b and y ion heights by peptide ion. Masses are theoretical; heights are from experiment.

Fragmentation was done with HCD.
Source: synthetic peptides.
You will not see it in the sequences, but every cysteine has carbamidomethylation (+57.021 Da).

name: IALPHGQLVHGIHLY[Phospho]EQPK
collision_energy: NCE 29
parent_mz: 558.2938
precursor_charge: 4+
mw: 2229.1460
peak_mz: [147.113, 185.128, 244.166, 298.213, 429.194, 434.539, 497.723, 566.950, 582.776, 612.637, 644.988, 651.306, 682.682, 687.394, 700.840, 706.361, 717.404, 744.296, 757.382, 830.488, 849.922, 857.380, 918.451, 966.978, 994.439, 1164.545]
int: [2, 28, 8, 4, 2, 3, 8, 2, 7, 46, 100, 12, 22, 1, 4, 47, 1, 3, 4, 1, 28, 4, 8, 10, 4, 1]
annotation: ["y1", "b2", "y2", "b3", "y6^2", "y10^3", "y7^2", "y14^3", "y9^2", "y15^3", "y16^3", "y10^2", "y17^3", "b13^2", "y11^2", "y18^3", "b7", "y5", "y12^2", "b8", "y14^2", "y6", "y15^2", "y16^2", "y7", "y9"]

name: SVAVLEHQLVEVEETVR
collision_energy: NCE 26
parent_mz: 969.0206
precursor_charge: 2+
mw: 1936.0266
peak_mz: [258.145, 357.213, 669.854, 732.389, 736.399, 790.918, 861.431, 864.457, 875.970, 960.500, 977.541, 1073.584, 1201.642, 1338.701, 1467.744, 1580.828]
int: [33, 33, 33, 17, 17, 33, 33, 33, 33, 100, 17, 50, 50, 67, 33, 33]
annotation: ["b3", "b4", "y11^2", "y6", "b7", "y13^2", "y7", "b8", "y15^2", "y8", "b9", "y9", "y10", "y11", "y12", "y13"]

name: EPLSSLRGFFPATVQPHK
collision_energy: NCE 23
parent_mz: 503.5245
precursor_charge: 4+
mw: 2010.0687
peak_mz: [147.113, 355.203, 381.224, 439.248, 462.254, 494.267, 499.949, 509.283, 512.782, 528.960, 557.970, 595.665, 608.352, 614.827, 709.399, 780.436, 792.936, 836.452, 877.489]
int: [2, 3, 6, 19, 4, 3, 9, 2, 4, 30, 100, 40, 5, 2, 9, 4, 1, 2, 5]
annotation: ["y1", "y6^2", "y3", "y8^2", "y12^3", "b9^2", "y13^3", "y4", "y9^2", "y14^3", "y15^3", "y16^3", "y5", "y11^2", "y6", "y7", "y14^2", "y15^2", "y8"]

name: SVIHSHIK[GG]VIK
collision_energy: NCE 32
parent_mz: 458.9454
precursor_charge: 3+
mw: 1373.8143
peak_mz: [147.113, 187.108, 260.197, 359.265, 426.277, 437.251, 469.793, 508.785, 538.322, 558.320, 594.864, 601.403, 644.398, 661.342, 714.487, 774.426, 851.546, 938.578]
int: [46, 54, 24, 11, 5, 13, 27, 14, 100, 11, 76, 39, 8, 13, 24, 9, 38, 82]
annotation: ["y1", "b2", "y2", "y3", "y6^2", "b4", "y7^2", "b8^2", "y8^2", "b9^2", "y9^2", "y4", "y10^2", "b6", "y5", "b7", "y6", "y7"]

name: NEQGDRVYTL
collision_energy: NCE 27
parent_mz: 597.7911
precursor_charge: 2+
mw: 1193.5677
peak_mz: [132.102, 233.150, 244.093, 350.654, 372.151, 396.213, 400.188, 476.248, 481.720, 532.244, 651.382, 700.301, 766.409, 799.369, 823.431, 951.489, 962.433, 1063.480, 1080.532]
int: [16, 69, 39, 4, 14, 7, 8, 3, 3, 12, 7, 11, 8, 37, 91, 100, 66, 15, 4]
annotation: ["y1", "y2", "b2", "b6^2", "b3", "y3", "b7^2", "y8^2", "b8^2", "b9^2", "y5", "b6", "y6", "b7", "y7", "y8", "b8", "b9", "y9"]

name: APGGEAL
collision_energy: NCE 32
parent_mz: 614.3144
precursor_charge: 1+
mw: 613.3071
peak_mz: [132.102, 169.097, 203.139, 226.119, 283.140, 412.183, 483.220, 543.277]
int: [5, 33, 11, 11, 25, 100, 38, 78]
annotation: ["y1", "b2", "y2", "b3", "b4", "b5", "b6", "y6"]

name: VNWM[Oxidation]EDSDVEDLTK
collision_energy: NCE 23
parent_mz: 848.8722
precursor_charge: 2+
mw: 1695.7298
peak_mz: [147.113, 214.119, 248.160, 361.245, 400.198, 476.271, 547.233, 605.314, 649.277, 676.276, 704.383, 742.316, 791.303, 799.338, 819.409, 878.335, 906.441, 993.362, 1021.468, 1092.430, 1150.511, 1221.473, 1297.546, 1336.500, 1449.584, 1483.626]
int: [5, 15, 10, 6, 13, 8, 12, 11, 3, 6, 5, 100, 5, 19, 6, 2, 9, 2, 15, 2, 25, 1, 17, 2, 1, 6]
annotation: ["y1", "b2", "y2", "y3", "b3", "y4", "b4", "y5", "y11^2", "b5", "y6", "y12^2", "b6", "y13^2", "y7", "b7", "y8", "b8", "y9", "b9", "y10", "b10", "y11", "b11", "b12", "y12"]

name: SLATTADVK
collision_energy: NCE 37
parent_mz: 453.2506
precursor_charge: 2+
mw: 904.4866
peak_mz: [147.113, 201.123, 246.181, 272.160, 361.208, 432.245, 533.293, 634.341, 705.378]
int: [42, 100, 97, 11, 31, 23, 32, 38, 75]
annotation: ["y1", "b2", "y2", "b3", "y3", "y4", "y5", "y6", "y7"]

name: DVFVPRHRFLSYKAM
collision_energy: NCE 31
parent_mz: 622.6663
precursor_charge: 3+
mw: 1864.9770
peak_mz: [150.058, 215.103, 221.095, 349.190, 362.171, 504.280, 634.357, 677.873, 703.380, 752.914, 759.404, 823.452, 826.448, 858.970]
int: [36, 10, 30, 4, 10, 3, 2, 3, 10, 6, 23, 100, 29, 28]
annotation: ["y1", "b2", "y2", "y3", "b3", "b8^2", "b10^2", "b11^2", "y11^2", "y12^2", "b12^2", "b13^2", "y13^2", "b14^2"]